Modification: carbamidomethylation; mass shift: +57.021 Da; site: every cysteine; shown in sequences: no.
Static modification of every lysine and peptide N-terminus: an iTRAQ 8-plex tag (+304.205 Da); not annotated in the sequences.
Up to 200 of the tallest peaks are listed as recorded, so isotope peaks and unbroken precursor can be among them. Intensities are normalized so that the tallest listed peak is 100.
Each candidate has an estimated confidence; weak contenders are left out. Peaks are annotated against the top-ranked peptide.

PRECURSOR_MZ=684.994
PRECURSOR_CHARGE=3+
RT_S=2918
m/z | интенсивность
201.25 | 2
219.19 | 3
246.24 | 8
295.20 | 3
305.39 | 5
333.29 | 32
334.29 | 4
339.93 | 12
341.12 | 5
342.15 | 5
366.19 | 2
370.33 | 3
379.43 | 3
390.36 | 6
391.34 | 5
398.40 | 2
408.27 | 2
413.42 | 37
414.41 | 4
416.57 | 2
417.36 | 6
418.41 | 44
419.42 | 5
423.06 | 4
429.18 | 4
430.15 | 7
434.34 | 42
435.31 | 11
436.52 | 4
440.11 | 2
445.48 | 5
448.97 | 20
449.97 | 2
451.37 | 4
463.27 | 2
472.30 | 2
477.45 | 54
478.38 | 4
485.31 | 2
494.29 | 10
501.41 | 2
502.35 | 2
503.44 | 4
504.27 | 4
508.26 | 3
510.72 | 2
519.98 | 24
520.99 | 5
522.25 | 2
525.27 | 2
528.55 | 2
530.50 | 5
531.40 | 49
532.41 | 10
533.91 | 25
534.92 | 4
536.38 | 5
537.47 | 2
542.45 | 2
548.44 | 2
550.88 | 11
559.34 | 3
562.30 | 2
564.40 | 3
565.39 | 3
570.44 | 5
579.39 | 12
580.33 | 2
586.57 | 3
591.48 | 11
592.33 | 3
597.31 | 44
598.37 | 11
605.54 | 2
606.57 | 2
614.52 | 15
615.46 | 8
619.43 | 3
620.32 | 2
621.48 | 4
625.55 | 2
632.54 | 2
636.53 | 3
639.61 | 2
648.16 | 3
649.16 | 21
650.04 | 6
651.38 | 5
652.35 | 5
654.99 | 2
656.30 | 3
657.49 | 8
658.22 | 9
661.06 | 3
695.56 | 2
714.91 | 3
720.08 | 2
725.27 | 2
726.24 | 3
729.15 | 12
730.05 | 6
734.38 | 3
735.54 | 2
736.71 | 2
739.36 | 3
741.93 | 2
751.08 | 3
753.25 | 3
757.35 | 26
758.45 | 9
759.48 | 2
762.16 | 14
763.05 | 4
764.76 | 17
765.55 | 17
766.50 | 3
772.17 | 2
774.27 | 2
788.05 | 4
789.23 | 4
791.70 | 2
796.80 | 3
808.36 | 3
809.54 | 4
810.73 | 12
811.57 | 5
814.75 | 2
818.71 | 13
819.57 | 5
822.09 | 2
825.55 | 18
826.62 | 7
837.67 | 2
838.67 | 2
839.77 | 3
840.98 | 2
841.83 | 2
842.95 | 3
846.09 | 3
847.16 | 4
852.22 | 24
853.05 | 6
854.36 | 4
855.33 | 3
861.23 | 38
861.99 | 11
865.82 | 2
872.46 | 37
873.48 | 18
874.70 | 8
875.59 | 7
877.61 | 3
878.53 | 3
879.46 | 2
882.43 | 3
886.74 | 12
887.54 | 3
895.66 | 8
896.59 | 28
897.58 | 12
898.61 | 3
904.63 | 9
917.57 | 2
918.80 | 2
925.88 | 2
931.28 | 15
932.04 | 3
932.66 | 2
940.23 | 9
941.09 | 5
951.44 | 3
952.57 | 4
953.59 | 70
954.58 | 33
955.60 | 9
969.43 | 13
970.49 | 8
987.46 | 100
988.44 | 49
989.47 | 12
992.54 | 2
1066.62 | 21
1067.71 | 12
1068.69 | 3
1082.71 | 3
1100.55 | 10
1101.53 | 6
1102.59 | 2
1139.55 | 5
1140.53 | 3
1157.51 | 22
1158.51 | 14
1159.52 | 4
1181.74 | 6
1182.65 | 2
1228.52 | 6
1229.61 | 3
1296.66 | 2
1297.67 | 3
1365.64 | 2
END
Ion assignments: 246.24 y2 | 333.29 y3 | 434.34 y4 | 597.31 y5 | 757.35 y6 | 872.46 y7 | 987.46 y8 | 494.29 y8++ | 1100.55 y9 | 550.88 y9++ | 1157.51 y10 | 1228.52 y11 | 762.16 y13++ | 818.71 y14++ | 418.41 b1 | 531.40 b2 | 339.93 b3++ | 825.55 b4 | 413.42 b4++ | 896.59 b5 | 448.97 b5++ | 953.59 b6 | 477.45 b6++ | 1066.62 b7 | 533.91 b7++ | 1181.74 b8 | 591.48 b8++ | 1296.66 b9 | 649.16 b9++ | 729.15 b10++ | 810.73 b11++ | 861.23 b12++ | 904.63 b13++ | 940.23 b14++ | 739.36 y6-H2O | 969.43 y8-H2O | 878.53 b5-H2O | 852.22 b12-H2O++ | 390.36 a1 | 503.44 a2 | 579.39 y10++ or y5-H2O | 419.42 b1 isotope | 435.31 y4 isotope | 532.41 b2 isotope | 598.37 y5 isotope | 758.45 y6 isotope | 826.62 b4 isotope | 873.48 y7 isotope | 897.58 b5 isotope | 954.58 b6 isotope | 970.49 y8-H2O isotope | 988.44 y8 isotope | 1067.71 b7 isotope | 1101.53 y9 isotope | 1158.51 y10 isotope | 1182.65 b8 isotope | 1229.61 y11 isotope
Rank 1: LLM[Oxidation]M[Oxidation]AGIDDCYTSAR [0.99]
Modified residues: oxidation on M3 and oxidation on M4
Molecular formula: C78[13C]7H141N22[15N]O29S3
Backbone bonds with an ion: 14 of 14
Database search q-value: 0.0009
Measured neutral mass: 2051.960 Da
Order not shown by the fragments: none

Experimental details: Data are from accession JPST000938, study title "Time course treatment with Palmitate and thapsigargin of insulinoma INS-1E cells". Origin (species): Rattus rattus. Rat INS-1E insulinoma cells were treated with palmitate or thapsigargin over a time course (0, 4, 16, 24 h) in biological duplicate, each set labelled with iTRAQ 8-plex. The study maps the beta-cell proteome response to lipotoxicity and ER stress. The sample: material: INS-1E insulinoma cells; strain: INS-1E. The digestion used trypsin. Mass spectrometer LTQ Orbitrap Velos, fragmentation CID. MS2 resolution: low (0.5 m/z tolerance).